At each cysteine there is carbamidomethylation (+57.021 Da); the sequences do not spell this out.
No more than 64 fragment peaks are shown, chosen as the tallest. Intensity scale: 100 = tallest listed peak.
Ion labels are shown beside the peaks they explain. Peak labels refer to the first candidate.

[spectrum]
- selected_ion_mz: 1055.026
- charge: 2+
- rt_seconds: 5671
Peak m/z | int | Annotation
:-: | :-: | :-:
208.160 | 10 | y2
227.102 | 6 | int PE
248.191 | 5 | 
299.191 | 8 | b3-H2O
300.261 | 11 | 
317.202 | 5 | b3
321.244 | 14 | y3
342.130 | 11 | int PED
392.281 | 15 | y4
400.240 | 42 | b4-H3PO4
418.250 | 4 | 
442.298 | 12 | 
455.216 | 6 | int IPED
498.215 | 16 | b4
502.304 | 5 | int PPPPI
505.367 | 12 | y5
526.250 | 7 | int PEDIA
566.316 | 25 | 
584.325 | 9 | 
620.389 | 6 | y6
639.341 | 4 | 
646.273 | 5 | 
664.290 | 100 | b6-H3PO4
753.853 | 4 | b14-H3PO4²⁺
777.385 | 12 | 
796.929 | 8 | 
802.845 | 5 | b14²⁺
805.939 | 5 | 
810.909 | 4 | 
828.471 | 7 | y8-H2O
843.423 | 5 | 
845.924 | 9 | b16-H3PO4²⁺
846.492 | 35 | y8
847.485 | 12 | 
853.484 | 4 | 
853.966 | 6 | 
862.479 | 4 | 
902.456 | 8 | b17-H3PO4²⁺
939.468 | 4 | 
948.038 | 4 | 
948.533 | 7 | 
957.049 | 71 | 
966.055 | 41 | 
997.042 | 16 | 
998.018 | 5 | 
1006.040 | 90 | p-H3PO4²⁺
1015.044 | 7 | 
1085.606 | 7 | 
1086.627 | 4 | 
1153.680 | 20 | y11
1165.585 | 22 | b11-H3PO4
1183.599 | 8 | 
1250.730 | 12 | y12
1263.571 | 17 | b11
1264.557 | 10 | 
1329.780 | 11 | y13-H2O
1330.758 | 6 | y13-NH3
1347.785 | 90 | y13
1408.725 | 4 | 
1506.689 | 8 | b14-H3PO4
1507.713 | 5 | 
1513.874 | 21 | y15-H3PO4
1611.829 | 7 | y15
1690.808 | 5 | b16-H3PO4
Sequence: GPR[+6.0201]T[+79.9663]PS[+79.9663]PPPPIPEDIALGK[+4.0251]
Confidence: 99%
Mods: a heavy SILAC label on R3, phosphorylation on T4, phosphorylation on S6 and a SILAC label on K19; Intensity explained: 66%; Cleavages seen: 11 of 18; Protein match: Zinc finger CCCH domain-containing protein 13 (ZC3H13, Q5T200); Measured neutral mass: 2108.037 Da

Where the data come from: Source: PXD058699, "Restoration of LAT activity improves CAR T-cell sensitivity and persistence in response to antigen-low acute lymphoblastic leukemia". Taxonomy: Homo sapiens. Experimental condition: strain: Jurkat (CD22BBz CAR clone) co-incubated with NALM6; material: cells; time: 15 min co-incubation; extract: phosphopeptides (TiO2 and Fe-NTA enrichment); fraction: high pH fraction 5. Protease used: trypsin. Acquisition details: instrument Q Exactive HF-X, fragmentation HCD.